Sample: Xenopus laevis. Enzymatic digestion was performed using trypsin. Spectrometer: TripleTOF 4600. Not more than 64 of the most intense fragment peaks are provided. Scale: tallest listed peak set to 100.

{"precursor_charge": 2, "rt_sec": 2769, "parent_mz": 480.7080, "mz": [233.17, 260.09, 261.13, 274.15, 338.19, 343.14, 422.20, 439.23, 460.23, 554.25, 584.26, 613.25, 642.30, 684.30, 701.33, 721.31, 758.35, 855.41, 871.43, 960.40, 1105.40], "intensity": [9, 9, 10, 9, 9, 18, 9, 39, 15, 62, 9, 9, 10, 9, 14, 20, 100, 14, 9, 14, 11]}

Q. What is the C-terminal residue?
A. Arginine, symbol R.

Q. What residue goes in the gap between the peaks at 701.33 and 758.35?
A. A residue mass of 57.02, that of glycine (G), matches the observed gap of 57.02.

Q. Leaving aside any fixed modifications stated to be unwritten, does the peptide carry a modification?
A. Nope.

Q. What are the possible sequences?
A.
- SDGFDTYR (0.99)

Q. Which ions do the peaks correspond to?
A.
b(3)	260.09
y(3)-NH3	422.20
y(3)	439.23
y(4)	554.25
y(5)-NH3	684.30
y(5)	701.33
y(6)	758.35

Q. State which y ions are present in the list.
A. y3, y4, y5 and y6.